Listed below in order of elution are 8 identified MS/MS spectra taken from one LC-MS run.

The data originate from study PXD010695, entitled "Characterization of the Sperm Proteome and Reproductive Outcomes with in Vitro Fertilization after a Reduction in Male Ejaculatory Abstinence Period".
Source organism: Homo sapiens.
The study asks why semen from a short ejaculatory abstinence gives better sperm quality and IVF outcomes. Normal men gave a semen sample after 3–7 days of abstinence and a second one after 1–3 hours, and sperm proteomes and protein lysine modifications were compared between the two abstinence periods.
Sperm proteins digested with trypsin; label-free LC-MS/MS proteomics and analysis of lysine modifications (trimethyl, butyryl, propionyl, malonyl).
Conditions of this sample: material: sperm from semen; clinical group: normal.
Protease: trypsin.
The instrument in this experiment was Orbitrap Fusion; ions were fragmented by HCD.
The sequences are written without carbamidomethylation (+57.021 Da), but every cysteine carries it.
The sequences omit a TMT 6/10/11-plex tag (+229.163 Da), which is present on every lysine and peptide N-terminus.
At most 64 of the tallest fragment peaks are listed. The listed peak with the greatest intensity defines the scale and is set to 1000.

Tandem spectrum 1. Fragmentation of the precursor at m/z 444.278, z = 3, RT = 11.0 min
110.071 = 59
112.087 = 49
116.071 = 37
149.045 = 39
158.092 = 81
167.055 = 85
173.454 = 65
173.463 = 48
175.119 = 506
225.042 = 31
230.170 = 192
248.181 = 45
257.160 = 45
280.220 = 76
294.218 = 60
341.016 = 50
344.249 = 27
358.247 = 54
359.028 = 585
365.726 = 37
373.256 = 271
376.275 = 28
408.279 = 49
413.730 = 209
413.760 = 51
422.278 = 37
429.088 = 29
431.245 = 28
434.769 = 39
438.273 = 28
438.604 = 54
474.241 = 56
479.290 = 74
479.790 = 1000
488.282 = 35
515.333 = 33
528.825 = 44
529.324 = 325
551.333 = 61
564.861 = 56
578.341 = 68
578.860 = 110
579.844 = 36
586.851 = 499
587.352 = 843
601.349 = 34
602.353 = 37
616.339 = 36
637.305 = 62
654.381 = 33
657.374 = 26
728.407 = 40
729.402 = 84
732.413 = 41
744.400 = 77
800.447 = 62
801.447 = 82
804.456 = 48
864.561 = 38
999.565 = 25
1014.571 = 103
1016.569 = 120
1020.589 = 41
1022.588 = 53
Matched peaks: 112.087 = imm. R-NH3 | 158.092 = y1-NH3+ | 175.119 = y1+ | 230.170 = tag ion | 257.160 = y2-NH3+ | 294.218 = b1++ | 358.247 = b2++ | 373.256 = y3+ | 413.760 = b3-NH3++ | 422.278 = b3++ | 438.273 = parent-H2O+++ | 438.604 = parent-NH3+++ | 479.790 = b4++ | 488.282 = y4+ | 529.324 = b5++ | 578.860 = b6++ | 616.339 = y5+ | 744.400 = y6+
Assignment: KQQDVVR
Match probability: 0.99

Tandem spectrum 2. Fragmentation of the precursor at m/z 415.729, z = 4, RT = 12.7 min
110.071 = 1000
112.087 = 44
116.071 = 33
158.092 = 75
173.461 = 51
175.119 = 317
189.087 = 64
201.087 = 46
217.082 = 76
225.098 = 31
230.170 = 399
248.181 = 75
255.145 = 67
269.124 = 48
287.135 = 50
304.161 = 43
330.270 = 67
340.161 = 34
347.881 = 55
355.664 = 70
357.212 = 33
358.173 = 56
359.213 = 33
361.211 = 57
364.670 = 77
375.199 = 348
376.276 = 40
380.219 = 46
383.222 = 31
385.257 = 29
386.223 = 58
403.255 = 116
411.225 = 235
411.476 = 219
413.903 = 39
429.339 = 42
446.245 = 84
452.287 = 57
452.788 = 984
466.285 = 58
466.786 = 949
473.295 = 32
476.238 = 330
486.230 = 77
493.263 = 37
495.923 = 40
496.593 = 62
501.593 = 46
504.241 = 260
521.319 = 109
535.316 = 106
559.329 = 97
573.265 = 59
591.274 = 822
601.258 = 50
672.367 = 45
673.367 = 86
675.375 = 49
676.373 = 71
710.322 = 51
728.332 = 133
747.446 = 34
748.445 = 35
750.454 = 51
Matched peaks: 110.071 = imm. H | 112.087 = imm. R-NH3 | 158.092 = y1-NH3+ | 175.119 = y1+ | 189.087 = internal-SE-CO | 201.087 = internal-EA | 217.082 = internal-SE | 225.098 = internal-HS | 230.170 = tag ion | 287.135 = y2-NH3+ | 304.161 = y2+ | 355.664 = y6-H2O++ | 357.212 = b5+++ | 358.173 = y3-NH3+ | 361.211 = b1+ | 364.670 = y6++ | 375.199 = y3+ | 386.223 = b6+++ | 411.225 = parent-H2O++++ | 411.476 = parent-NH3++++ | 466.786 = b4++ | 473.295 = internal-DK | 476.238 = b2+ | 486.230 = y4-H2O+ | 504.241 = y4+ | 535.316 = b5++ | 573.265 = y5-H2O+ | 591.274 = y5+ | 710.322 = y6-H2O+ | 728.332 = y6+
Assignment: MDKVHSEAER
Match probability: 0.99

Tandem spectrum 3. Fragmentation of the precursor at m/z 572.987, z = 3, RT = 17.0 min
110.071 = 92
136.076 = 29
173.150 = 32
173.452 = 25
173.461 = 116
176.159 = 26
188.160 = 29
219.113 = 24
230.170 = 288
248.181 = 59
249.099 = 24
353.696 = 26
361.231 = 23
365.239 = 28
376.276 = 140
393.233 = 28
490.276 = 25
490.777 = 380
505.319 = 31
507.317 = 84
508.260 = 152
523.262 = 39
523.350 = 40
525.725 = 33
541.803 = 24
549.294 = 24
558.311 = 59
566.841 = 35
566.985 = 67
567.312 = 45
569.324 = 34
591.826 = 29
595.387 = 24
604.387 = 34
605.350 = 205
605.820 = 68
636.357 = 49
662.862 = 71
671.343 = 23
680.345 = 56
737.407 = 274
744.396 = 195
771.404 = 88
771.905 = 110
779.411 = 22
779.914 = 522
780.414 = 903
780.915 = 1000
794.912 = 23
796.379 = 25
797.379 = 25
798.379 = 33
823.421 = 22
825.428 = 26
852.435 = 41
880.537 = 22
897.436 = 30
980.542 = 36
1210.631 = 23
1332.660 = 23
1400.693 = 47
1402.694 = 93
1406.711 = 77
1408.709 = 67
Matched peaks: 136.076 = imm. Y | 230.170 = tag ion | 365.239 = a1+ | 376.276 = y1+ | 393.233 = b1+ | 490.777 = b4++ | 507.317 = y2+ | 508.260 = b2+ | 566.985 = parent-H2O+++ | 567.312 = parent-NH3+++ | 605.350 = y6++ | 605.820 = b6++ | 636.357 = y3+ | 662.862 = y7++ | 671.343 = b7++ | 737.407 = y4+ | 852.435 = y5+ | 980.542 = b4+ | 1210.631 = b6+
Assignment: YDKDTEMK
Match probability: 0.99

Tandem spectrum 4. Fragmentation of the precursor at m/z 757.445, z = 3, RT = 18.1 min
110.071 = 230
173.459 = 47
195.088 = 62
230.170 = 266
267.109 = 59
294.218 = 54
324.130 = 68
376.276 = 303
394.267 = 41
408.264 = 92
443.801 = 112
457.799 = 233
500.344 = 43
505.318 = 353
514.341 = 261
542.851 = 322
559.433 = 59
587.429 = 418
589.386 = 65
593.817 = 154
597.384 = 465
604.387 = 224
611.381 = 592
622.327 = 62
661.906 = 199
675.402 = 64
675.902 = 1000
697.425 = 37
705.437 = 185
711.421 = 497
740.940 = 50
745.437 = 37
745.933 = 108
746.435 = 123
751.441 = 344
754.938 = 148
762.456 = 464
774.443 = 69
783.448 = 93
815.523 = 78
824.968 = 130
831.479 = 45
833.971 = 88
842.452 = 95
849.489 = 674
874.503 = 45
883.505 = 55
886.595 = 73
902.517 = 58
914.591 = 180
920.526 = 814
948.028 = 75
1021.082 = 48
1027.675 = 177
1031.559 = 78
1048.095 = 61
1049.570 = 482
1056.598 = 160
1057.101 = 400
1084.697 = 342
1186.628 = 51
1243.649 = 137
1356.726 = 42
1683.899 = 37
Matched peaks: 110.071 = imm. H | 195.088 = internal-GH | 230.170 = tag ion | 267.109 = internal-HE | 294.218 = b1++ | 324.130 = internal-GHE | 376.276 = y1+ | 408.264 = b3++ | 457.799 = b4++ | 505.318 = y2+ | 514.341 = b5++ | 542.851 = b6++ | 559.433 = a1+ | 587.429 = b1+ | 593.817 = y9++ | 604.387 = y3+ | 611.381 = b7++ | 622.327 = y10++ | 675.902 = b8++ | 705.437 = y4+ | 711.421 = b9++ | 745.437 = y5-NH3+ | 745.933 = b10-H2O++ | 746.435 = b10-H2O++ M+1 | 751.441 = parent-H2O+++ | 754.938 = b10++ | 762.456 = y5+ | 774.443 = b11-H2O++ | 783.448 = b11++ | 815.523 = b3+ | 824.968 = b12-H2O++ | 831.479 = y6-H2O+ | 833.971 = b12++ | 842.452 = y14++ | 849.489 = y6+ | 874.503 = b13-H2O++ | 883.505 = b13++ | 886.595 = a4+ | 902.517 = y7-H2O+ | 914.591 = b4+ | 920.526 = y7+ | 948.028 = b14++ | 1027.675 = b5+ | 1031.559 = y8-H2O+ | 1049.570 = y8+ | 1084.697 = b6+ | 1186.628 = y9+ | 1243.649 = y10+ | 1356.726 = y11+ | 1683.899 = y14+
Assignment: KPMVLGHEASGTVEK
Match probability: 0.99

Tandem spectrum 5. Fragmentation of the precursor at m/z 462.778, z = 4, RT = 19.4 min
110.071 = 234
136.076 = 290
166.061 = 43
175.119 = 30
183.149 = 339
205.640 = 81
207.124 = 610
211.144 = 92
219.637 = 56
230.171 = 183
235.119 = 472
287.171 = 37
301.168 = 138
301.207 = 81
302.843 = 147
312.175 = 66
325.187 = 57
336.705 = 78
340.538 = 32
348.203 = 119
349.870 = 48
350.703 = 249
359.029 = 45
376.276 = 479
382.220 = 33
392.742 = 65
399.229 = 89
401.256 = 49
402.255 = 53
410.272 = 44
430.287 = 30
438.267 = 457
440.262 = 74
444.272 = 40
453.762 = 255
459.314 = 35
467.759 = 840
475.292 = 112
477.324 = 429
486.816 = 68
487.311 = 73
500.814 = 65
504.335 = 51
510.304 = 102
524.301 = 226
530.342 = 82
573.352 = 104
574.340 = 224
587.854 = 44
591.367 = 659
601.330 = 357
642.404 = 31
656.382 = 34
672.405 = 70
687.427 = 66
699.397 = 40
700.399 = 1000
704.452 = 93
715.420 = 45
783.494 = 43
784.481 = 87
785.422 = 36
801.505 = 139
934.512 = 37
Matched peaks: 110.071 = imm. H | 136.076 = imm. Y | 183.149 = internal-LP-CO | 207.124 = internal-PH-CO | 211.144 = internal-LP | 219.637 = b2++ | 230.171 = tag ion | 235.119 = internal-PH | 301.168 = b3++ | 301.207 = b1+ | 312.175 = b6+++ | 325.187 = internal-PIN | 348.203 = internal-PHL | 349.870 = b7+++ | 350.703 = b4++ | 376.276 = y1+ | 382.220 = b8+++ | 392.742 = y5-NH3++ | 399.229 = b5++ | 401.256 = y5++ | 410.272 = a2+ | 438.267 = b2+ | 459.314 = y2-H2O+ | 467.759 = b6++ | 477.324 = y2+ | 524.301 = b7++ | 573.352 = y3-H2O+ | 574.340 = y3-NH3+ | 591.367 = y3+ | 601.330 = b3+ | 672.405 = a4+ | 687.427 = y4-NH3+ | 700.399 = b4+ | 704.452 = y4+ | 783.494 = y5-H2O+ | 784.481 = y5-NH3+ | 801.505 = y5+ | 934.512 = b6+
Assignment: AHYVPHLPINTK
Match probability: 0.99

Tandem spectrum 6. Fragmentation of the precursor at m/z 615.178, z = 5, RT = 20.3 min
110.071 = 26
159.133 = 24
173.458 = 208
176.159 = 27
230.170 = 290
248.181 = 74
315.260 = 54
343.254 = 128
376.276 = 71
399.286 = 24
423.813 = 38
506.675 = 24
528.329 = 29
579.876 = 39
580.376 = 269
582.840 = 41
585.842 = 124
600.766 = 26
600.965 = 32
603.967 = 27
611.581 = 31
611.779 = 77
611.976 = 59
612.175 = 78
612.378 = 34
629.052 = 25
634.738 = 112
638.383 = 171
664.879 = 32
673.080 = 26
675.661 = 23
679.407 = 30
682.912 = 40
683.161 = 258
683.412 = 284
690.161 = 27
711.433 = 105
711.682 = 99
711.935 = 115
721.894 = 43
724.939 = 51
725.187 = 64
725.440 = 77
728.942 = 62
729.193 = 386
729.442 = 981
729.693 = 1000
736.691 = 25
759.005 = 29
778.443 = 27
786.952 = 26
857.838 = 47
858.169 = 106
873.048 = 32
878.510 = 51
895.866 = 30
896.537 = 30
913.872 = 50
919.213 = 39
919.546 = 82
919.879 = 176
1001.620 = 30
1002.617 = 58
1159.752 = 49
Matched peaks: 230.170 = tag ion | 315.260 = a1+ | 343.254 = b1+ | 376.276 = y1+ | 399.286 = b3++ | 423.813 = y3++ | 528.329 = b5++ | 580.376 = y6++ | 585.842 = b6++ | 611.581 = parent-H2O^5 | 611.779 = parent-NH3^5 | 611.976 = parent-NH3^5 M+1 | 612.175 = parent-NH3^5 M+2 | 612.378 = parent-NH3^5 M+3 | 634.738 = y11+++ | 638.383 = b11+++ | 664.879 = b8++ | 673.080 = y12+++ | 721.894 = b9++ | 759.005 = y7++ | 778.443 = b10++ | 1159.752 = y6+
Assignment: LPKEEDSANLKPSELKK
Match probability: 0.99

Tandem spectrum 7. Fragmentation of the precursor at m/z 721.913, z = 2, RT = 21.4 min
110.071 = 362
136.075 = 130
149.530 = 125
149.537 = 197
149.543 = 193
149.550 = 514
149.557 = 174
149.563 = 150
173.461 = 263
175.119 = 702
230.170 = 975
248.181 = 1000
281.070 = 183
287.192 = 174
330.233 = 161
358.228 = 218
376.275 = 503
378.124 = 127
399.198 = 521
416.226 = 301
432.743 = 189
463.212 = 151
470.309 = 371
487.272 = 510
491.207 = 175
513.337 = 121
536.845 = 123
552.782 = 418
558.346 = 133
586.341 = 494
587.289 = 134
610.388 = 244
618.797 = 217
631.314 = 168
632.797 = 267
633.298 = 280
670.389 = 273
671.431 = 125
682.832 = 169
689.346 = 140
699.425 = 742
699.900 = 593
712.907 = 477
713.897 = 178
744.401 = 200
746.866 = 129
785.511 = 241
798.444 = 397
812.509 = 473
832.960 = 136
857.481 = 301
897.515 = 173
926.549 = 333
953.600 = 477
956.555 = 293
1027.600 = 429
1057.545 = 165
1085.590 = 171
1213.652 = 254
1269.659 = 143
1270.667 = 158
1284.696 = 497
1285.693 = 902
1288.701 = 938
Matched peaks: 175.119 = y1+ | 230.170 = tag ion | 287.192 = b1+ | 330.233 = a2+ | 358.228 = b2+ | 399.198 = y4-NH3+ | 416.226 = y4+ | 487.272 = b3+ | 558.346 = a4+ | 586.341 = b4+ | 631.314 = y6+ | 671.431 = a5+ | 699.425 = b5+ | 712.907 = parent-H2O++ | 744.401 = y7+ | 812.509 = b6+ | 857.481 = y8+ | 926.549 = b7+ | 956.555 = y9+ | 1027.600 = b8+ | 1085.590 = y10+
Assignment: GAEVLLNTPGSR
Match probability: 0.99

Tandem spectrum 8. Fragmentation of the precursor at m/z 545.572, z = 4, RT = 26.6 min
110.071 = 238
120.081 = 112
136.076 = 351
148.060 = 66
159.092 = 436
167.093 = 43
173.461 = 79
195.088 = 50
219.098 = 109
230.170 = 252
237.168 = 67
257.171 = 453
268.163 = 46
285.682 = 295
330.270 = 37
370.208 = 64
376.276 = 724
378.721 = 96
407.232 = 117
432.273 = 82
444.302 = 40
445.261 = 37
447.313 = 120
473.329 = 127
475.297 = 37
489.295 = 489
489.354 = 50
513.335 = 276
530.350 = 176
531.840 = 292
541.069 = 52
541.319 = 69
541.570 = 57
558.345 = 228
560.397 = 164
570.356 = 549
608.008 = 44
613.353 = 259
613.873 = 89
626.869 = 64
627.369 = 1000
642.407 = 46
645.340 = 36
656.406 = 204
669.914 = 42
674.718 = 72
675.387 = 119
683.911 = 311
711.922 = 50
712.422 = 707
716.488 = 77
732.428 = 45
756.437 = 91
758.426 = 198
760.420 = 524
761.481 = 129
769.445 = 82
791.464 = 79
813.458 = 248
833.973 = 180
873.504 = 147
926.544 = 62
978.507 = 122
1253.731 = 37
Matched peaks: 110.071 = imm. H | 120.081 = imm. F | 136.076 = imm. Y | 159.092 = imm. W | 167.093 = internal-GH-CO | 195.088 = internal-GH | 230.170 = tag ion | 257.171 = y2++ | 285.682 = y3++ | 370.208 = y4-NH3++ | 376.276 = y1+ | 378.721 = y4++ | 407.232 = y5++ | 432.273 = b3++ | 489.295 = b4++ | 513.335 = y2+ | 541.069 = parent-H2O++++ | 541.319 = parent-NH3++++ | 541.570 = parent-NH3++++ M+1 | 570.356 = y3+ | 627.369 = b6++ | 683.911 = b7++ | 712.422 = b8++ | 716.488 = b2-H2O+ | 756.437 = y4+ | 813.458 = y5+ | 833.973 = b10++ | 926.544 = y6+ | 1253.731 = b6+
Assignment: KFENIYIGWGHK
Match probability: 0.99